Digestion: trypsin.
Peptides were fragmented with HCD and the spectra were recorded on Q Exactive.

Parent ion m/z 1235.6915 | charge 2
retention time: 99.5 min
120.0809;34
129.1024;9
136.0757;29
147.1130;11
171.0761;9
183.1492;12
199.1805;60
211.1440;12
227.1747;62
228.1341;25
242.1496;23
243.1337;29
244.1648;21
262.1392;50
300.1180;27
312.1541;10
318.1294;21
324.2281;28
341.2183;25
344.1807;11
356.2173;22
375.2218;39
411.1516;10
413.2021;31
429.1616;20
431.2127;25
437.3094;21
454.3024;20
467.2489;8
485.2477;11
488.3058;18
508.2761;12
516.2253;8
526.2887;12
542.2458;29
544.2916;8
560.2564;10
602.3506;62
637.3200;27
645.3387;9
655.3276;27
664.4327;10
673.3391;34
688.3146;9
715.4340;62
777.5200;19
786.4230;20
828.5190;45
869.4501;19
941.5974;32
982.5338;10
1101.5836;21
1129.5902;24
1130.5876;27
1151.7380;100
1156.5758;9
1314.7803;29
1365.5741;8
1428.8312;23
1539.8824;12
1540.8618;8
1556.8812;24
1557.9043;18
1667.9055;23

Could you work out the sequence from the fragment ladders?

Since the precursor at m/z 1235.6915 has charge 2+, its neutral mass is 2469.368 Da.

y series, read from the C-terminus, starting from water plus a proton (19.018):
y1 147.1130: +128.0952 = K
y2 262.1392: +115.0262 = D
y3 375.2218: +113.0826 = L/I
y4 488.3058: +113.0840 = L/I
y5 602.3506: +114.0448 = N
y6 715.4340: +113.0834 = L/I
y7 828.5190: +113.0850 = L/I
y8 941.5974: +113.0784 = L/I
y10 1151.7380: +210.1406 = a gap (could be L/I + P, in either order)
y12 1428.8312: +277.0932 = a gap (could be N + Y, in either order)
y13 1556.8812: +128.0500 = Q
From the final y ion to the whole peptide (MH+): 913.49 = a gap (residues unknown)

b series read N-terminus first; origin at a proton (1.007):
b2 227.1747: +226.1674 = a gap consistent with L/I + L/I
b3 356.2173: +129.0426 = E
b5 544.2916: +188.0743 = a gap (could be G + M, or S + T, in either order)
b6 673.3391: +129.0475 = E
b7 786.4230: +113.0839 = L/I
b 1156.5758: +370.1528 = a gap (residues unknown)

Between the cleavages of b 786.4230 and y 1556.8812, by the precursor mass: 128.08 = Q
Between the cleavages of b 1156.5758 and y 1428.8312, by the precursor mass: 114.02 = N
Between the cleavages of b 1156.5758 and y 1151.7380, by the precursor mass: 163.07 = Y

Combined: <gap 226.1674>E<gap 188.0743>ELQQNY<gap 210.1406>LLLNLLDK. These steps give only the mass of each gap. L = Leu or Ile.

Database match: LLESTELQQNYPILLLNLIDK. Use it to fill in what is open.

226.1674 Da is LL, whose residues add up to 226.168.
188.0743 Da is ST, whose residues add up to 188.080.
210.1406 Da is PI, whose residues add up to 210.137.
Its calculated mass is 2469.373 Da, and the precursor gives 2469.368.

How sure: firm
Fragment matches:
mz,ion
1151.7380,y(10)
602.3506,y(5)
715.4340,y(6)
227.1747,b(2)
199.1805,a(2)
262.1392,y(2)
828.5190,y(7)
375.2218,y(3)
673.3391,b(6)
941.5974,y(8)
1314.7803,y(11)
243.1337,int(LE)
136.0757,immonium Y
324.2281,int(PIL)
655.3276,b(6)-H2O
300.1180,int(EST-H2O)
341.2183,int(LLN)
228.1341,int(LN)
431.2127,int(LEST)
1556.8812,y(13)
1428.8312,y(12)
242.1496,int(LQ)
356.2173,b(3)
318.1294,int(EST)
437.3094,int(PILL)
786.4230,b(7)
454.3024,int(LLLN)
488.3058,y(4)
211.1440,int(PI)
1539.8824,y(13)-NH3
183.1492,int(PI-CO)
526.2887,b(5)-H2O
147.1130,y(1)
344.1807,int(TEL)
664.4327,int(PILLLN)
129.1024,y(1)-H2O
1156.5758,b(10)
544.2916,b(5)